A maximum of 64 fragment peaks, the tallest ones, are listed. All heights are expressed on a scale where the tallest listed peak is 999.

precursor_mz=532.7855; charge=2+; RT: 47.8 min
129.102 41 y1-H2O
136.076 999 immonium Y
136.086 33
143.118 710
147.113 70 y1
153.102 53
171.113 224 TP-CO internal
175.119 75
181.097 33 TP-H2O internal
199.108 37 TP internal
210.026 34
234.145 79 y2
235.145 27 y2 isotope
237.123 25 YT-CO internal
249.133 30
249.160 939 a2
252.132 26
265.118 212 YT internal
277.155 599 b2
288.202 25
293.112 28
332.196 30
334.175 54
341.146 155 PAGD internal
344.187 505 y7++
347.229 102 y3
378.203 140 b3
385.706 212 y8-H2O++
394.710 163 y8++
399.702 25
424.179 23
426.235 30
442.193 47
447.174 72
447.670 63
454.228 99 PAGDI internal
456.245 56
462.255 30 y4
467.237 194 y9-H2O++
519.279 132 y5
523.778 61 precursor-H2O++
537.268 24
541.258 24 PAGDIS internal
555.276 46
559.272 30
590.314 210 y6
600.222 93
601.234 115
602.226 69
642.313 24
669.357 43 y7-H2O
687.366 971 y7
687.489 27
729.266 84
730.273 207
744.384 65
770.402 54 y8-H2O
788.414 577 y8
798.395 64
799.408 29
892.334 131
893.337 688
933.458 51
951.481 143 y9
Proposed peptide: IYTPAGDISK
Confidence: very high
Formula: C48H77N11O16
Precursor mass error: +1.4 ppm
Backbone bonds with an ion: 9 of 9
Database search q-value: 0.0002
Protein: Peptidase M1 leukotriene A4 hydrolase/aminopeptidase C-terminal domain-containing protein (AXG93_3102s1340, A0A176W8A8)
Location: 389-398
Species: Marchantia polymorpha
Order not shown by the fragments: none

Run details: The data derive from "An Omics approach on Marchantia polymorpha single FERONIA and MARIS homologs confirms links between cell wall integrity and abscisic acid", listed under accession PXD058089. The sample under study is from Marchantia polymorpha. Experimental condition: run type: fraction series; material: thallus with rhizoids; pooled conditions: Tak-1, Tak-2, Mpfer-1, Mpmri-1; extract: strong cation exchange fractionation; fraction: SCX fraction 5. Digested with trypsin. Spectra from Q Exactive Plus, fragmentation method HCD.